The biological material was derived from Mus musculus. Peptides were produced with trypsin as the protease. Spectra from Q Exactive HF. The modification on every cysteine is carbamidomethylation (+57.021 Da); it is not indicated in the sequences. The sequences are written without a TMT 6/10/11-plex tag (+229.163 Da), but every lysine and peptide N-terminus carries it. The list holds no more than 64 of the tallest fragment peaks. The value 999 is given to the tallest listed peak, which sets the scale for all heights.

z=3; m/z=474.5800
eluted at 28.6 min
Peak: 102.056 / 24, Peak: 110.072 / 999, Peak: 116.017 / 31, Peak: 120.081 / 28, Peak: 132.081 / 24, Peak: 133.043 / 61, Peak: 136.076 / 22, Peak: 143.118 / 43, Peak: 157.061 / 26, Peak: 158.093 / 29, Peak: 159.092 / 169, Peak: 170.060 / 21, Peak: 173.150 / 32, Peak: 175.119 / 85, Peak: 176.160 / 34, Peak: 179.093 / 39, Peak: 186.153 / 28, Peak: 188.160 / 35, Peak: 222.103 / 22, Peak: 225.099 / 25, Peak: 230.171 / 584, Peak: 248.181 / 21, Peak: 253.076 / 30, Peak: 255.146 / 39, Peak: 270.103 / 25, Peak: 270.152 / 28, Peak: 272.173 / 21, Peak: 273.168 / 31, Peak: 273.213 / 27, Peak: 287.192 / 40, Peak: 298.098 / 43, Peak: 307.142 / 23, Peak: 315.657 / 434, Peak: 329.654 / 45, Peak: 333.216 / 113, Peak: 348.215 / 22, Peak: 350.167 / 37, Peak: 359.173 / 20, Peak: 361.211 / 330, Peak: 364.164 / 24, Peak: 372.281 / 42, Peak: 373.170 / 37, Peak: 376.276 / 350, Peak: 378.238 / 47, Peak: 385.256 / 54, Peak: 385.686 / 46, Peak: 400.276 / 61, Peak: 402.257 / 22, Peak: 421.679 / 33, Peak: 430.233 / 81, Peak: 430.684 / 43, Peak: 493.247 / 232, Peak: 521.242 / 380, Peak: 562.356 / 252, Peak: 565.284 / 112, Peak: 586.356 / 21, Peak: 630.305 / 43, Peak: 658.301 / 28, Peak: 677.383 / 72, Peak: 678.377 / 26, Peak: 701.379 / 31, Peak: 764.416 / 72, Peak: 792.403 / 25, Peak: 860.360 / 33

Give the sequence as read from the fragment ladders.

The precursor appears at m/z 474.5800 with charge 3+; its neutral mass is 1420.718 Da.

Beginning at water plus a proton (19.018), read the y ions from the C-terminus:
y1 376.276: +357.258 = K(+229.16)
y2 562.356: +186.080 = W
y3 677.383: +115.027 = D
y4 764.416: +87.033 = S
Step from the final y ion to the whole peptide (MH+): 657.31 = an unassigned stretch

With a proton (1.007) as the starting point, the b ladder from the N-terminus reads:
b1 361.211: +360.204 = M with the terminal +229.16
b2 521.242: +160.031 = C(+57.02)
b3 658.301: +137.059 = H
b5 860.360: +202.059 = possibly A + M, or D + S
The whole peptide (MH+ - H2O) lies 543.35 above the last b ion, matching possibly K(+229.16) + W

The matched peptide reads MCHSDWK and has a calculated mass of 1420.700 Da.

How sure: 90%
Fragment annotation: 110.072 immonium H | 133.043 immonium C(cam) | 159.092 immonium W | 225.099 int. HS | 230.171 whole tag | 270.103 int. CH-CO | 273.168 y2-NH3^2 | 298.098 int. CH | 329.654 b3^2 | 333.216 a1 | 361.211 b1 | 364.164 b4-H2O^2 | 373.170 b4^2 | 376.276 y1 | 421.679 b5-H2O^2 | 430.684 b5^2 | 493.247 a2 | 521.242 b2 | 562.356 y2 | 630.305 a3 | 658.301 b3 | 677.383 y3 | 764.416 y4 | 860.360 b5